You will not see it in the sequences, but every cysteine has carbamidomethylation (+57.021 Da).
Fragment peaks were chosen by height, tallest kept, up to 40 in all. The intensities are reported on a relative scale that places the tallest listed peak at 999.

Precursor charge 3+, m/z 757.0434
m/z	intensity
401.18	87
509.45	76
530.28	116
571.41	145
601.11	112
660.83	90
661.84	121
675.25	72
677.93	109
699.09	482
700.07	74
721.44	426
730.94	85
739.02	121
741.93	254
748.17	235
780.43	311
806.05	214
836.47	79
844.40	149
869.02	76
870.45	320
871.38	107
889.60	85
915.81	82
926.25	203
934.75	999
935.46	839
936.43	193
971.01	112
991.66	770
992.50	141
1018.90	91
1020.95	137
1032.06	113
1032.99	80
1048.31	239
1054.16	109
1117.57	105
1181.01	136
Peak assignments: 571.41 y10^2 | 741.93 y13^2 +EIV | 806.05 y14^2 +Q | 870.45 y15^2 +E | 934.75 y16^2 +E | 991.66 y17^2 +I | 699.09 y18^3 +L | 401.18 b4 | 530.28 b5 +E | 1048.31 y18^2 or b19^2
Ranking: {"SSLIEEQEIVNEMAHALAER": 0.90}
Modifications: none
Formula: C95H157N27O35S
Theoretical neutral mass: 2268.1056 Da
Intensity explained: 44%
Cleavages seen: 7 of 19
Observed mass: 2268.108 Da

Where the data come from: The sample material stems from Eubacterium limosum. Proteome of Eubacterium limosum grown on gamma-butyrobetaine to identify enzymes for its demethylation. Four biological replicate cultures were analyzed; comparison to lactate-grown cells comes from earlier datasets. Recorded for this sample: strain: ATCC 8486; genome: CP019962.1; material: cells; treatment: gamma-butyrobetaine as growth substrate; dose: 50 mM; medium: defined anaerobic low salt medium. The peptides result from digestion with trypsin. Spectrometer: Orbitrap Fusion. Low-resolution MS/MS; allow 0.5 m/z on fragment masses.